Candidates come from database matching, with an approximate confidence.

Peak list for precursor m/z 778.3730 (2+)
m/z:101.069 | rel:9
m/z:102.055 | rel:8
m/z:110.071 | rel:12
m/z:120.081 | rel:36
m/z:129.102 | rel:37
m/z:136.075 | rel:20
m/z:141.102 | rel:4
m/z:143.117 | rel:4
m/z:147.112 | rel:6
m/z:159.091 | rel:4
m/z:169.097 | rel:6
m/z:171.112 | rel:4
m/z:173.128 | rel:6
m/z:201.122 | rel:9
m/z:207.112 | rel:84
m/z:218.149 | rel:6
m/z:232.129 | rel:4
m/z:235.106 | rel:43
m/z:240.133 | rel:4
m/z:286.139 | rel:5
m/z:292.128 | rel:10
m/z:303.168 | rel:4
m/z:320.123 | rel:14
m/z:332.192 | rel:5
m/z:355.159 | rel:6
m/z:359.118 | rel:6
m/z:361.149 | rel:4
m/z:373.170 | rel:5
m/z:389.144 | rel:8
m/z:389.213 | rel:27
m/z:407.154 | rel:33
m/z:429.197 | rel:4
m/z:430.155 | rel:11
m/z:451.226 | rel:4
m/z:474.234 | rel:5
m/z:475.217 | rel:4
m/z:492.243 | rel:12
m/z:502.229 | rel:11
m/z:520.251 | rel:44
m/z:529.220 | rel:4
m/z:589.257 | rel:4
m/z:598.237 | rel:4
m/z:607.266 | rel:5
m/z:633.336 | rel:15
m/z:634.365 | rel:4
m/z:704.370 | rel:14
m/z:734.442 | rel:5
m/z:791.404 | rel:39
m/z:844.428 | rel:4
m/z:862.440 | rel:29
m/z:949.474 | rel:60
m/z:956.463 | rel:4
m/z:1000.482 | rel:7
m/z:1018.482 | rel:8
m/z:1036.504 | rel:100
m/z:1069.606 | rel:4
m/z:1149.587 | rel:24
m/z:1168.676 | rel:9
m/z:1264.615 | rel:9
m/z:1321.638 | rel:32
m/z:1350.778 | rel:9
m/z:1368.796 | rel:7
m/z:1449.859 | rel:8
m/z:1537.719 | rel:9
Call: SFGDLSSASAIMGNAK
Confidence in the match: confident, 99%
PTMs: none
Chemical formula: C65H106N18O24S
Share of listed intensity explained: 66%
Bond coverage: 13 of 15
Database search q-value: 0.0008
Neutral mass: 1554.731 Da
What each peak is: 147.112 -> y1; 218.149 -> y2; 332.192 -> y3; 389.213 -> y4; 520.251 -> y5; 633.336 -> y6; 704.370 -> y7; 791.404 -> y8; 862.440 -> y9; 949.474 -> y10; 1149.587 -> y12; 1264.615 -> y13; 1321.638 -> y14; 235.106 -> b2; 292.128 -> b3; 407.154 -> b4; 607.266 -> b6; 129.102 -> y1-18; 201.122 -> y2-17; 844.428 -> y9-18; 389.144 -> b4-18; 502.229 -> b5-18; 589.257 -> b6-18; 1018.482 -> b11-18; 207.112 -> a2; 286.139 -> int(GDL); 320.123 -> int(FGD); 373.170 -> int(GDLS); 120.081 -> F immonium

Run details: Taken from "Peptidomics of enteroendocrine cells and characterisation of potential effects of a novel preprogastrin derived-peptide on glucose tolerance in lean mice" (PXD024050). Source species: Mus musculus. Proteolytic digestion was not part of the sample preparation. Mass spectrometer: Q Exactive.